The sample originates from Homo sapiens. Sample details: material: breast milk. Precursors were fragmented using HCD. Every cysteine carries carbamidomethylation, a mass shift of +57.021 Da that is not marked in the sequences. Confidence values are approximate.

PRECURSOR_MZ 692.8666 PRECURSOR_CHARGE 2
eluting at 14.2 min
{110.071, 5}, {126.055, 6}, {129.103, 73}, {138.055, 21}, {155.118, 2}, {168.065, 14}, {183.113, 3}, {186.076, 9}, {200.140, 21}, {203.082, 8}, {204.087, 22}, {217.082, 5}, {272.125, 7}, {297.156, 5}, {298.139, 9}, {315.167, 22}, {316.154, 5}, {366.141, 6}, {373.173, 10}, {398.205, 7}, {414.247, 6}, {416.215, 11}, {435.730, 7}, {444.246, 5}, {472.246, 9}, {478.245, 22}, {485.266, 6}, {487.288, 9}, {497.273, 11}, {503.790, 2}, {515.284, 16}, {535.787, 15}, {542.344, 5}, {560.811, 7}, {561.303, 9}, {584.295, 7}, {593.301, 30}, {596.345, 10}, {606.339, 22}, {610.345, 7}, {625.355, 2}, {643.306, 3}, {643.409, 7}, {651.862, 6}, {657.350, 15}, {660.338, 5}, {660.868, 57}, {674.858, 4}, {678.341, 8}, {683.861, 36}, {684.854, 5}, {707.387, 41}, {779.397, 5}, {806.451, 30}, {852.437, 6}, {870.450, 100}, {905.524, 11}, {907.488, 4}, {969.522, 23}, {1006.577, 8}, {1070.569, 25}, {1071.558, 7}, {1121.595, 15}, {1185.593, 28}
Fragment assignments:
| m/z | ion |
|---|---|
| 478.25 | y4 |
| 606.34 | y5 |
| 707.39 | y6 |
| 870.45 | y7 |
| 435.73 | y7²⁺ |
| 969.52 | y8 |
| 485.27 | y8²⁺ |
| 1070.57 | y9 |
| 535.79 | y9²⁺ |
| 1185.59 | y10 |
| 593.30 | y10²⁺ |
| 657.35 | y11²⁺ |
| 200.14 | b2 |
| 315.17 | b3 |
| 416.22 | b4 |
| 515.28 | b5 |
| 678.34 | b6 |
| 779.40 | b7 |
| 907.49 | b8 |
| 560.81 | b10²⁺ |
| 610.35 | b11²⁺ |
| 414.25 | y4-CH4SO |
| 542.34 | y5-CH4SO |
| 806.45 | y7-CH4SO |
| 852.44 | y7-H2O |
| 905.52 | y8-CH4SO |
| 503.79 | y9-CH4SO²⁺ |
| 1121.60 | y10-CH4SO |
| 561.30 | y10-CH4SO²⁺ |
| 584.30 | y10-H2O²⁺ |
| 183.11 | b2-NH3 |
| 297.16 | b3-H2O |
| 298.14 | b3-NH3 |
| 398.21 | b4-H2O |
| 497.27 | b5-H2O |
| 660.34 | b6-H2O |
| 487.29 | a5 |
| 660.87 | prec-CH4SO²⁺ |
| 683.86 | prec-H2O²⁺ |
| 217.08 | DT internal |
| 316.15 | DTV internal |
| 444.25 | KDTV internal |
Best candidate: AKDTVYTKGRVM[+15.9949]
Conf.: very strong
Chemical formula: C59H101N17O19S
Mass error: +0.4 ppm
Explained intensity: 74%
Bonds covered: 10 of 11
Protein: Beta-casein (CSN2, P05814)
Protein's organism: Homo sapiens
Residues the ladder does not order: G9-R10